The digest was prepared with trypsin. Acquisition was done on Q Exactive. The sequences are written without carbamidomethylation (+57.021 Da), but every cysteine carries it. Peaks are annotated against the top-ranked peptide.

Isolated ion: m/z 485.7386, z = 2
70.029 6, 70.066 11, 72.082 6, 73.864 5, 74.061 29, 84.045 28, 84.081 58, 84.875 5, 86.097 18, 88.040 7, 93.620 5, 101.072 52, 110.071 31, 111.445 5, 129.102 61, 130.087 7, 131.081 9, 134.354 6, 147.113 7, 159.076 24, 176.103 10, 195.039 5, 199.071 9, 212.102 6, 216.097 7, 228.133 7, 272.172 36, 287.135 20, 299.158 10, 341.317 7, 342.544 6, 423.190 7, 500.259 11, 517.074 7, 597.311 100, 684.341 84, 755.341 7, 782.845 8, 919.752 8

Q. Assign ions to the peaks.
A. 272.172 y2 | 500.259 y4 | 597.311 y5 | 299.158 y5++ | 684.341 y6 | 159.076 b2 | 287.135 b3 | 74.061 a1 | 131.081 a2 | 212.102 PN internal | 216.097 QS internal | 70.066 P immonium | 84.045 Q-NH3 immonium | 101.072 Q immonium

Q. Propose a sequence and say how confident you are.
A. TGQSPNNPR
Posterior probability: 99%

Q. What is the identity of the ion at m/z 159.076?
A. Ion: b2. m/z: 159.076. Corresponds to the first 2 residues (TG), charge 1+.